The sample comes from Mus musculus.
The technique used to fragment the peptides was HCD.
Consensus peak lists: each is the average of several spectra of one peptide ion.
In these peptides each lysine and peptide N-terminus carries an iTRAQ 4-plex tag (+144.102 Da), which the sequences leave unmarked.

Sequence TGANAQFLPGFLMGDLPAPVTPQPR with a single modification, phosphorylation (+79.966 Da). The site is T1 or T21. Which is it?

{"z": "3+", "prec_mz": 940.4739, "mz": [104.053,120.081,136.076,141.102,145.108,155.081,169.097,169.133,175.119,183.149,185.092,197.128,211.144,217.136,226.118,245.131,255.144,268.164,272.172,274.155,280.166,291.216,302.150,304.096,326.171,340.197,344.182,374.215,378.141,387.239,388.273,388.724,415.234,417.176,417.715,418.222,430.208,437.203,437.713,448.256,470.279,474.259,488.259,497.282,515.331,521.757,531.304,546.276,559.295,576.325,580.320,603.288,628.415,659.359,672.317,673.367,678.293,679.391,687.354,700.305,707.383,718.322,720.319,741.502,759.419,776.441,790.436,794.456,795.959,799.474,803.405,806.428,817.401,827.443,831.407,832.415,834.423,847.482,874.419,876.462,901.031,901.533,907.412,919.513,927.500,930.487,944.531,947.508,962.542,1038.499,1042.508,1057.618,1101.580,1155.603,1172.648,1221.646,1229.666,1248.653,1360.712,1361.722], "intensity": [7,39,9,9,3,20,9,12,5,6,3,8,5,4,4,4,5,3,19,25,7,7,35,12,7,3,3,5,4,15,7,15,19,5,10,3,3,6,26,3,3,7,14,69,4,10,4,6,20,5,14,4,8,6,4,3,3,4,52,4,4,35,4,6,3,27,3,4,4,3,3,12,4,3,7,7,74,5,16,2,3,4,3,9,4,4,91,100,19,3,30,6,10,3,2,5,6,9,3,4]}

Localization to T21 is in line with b6 at 687.354, b7 at 834.423 and b8 at 947.508; localization to T1 is not. It sits on T21: TGANAQFLPGFLMGDLPAPVT[Phospho]PQPR.

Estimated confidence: very high
Ion assignments:
ion	m/z
imm(M)	104.053
imm(F)	120.081
PA-CO internal	141.102
intact tag	145.108
PG internal	155.081
PA internal	169.097
PV-CO internal	169.133
y1	175.119
LP-CO internal	183.149
PV internal	197.128
LP internal	211.144
LM-CO internal	217.136
PQ internal	226.118
LM internal	245.131
y2-NH3	255.144
LPG internal	268.164
y2	272.172
PGF internal	302.150
MGD internal	304.096
DLP internal	326.171
y6-H3PO4(2+)	340.197
b3	374.215
PVT[Phospho] internal	378.141
y7-H3PO4(2+)	388.724
FLPG internal	415.234
LMGD internal	417.176
y7(2+)	437.713
b4	488.259
y4	497.282
y9(2+)	521.757
a5	531.304
PGFLM internal	546.276
b5	559.295
y5-H3PO4	580.320
PGFLMG internal	603.288
a6	659.359
y5	678.293
y6-H3PO4	679.391
b6	687.354
PVT[Phospho]PQP internal	700.305
y7-H3PO4	776.441
a7	806.428
b7-NH3	817.401
b7	834.423
y8-H3PO4	847.482
y7	874.419
a8	919.513
b8-NH3	930.487
y9-H3PO4	944.531
b8	947.508
y9	1042.508
y10-H3PO4	1057.618
b10	1101.580
y11-H3PO4	1172.648
y12-H3PO4	1229.666
b11	1248.653
y13-H3PO4	1360.712
b12	1361.722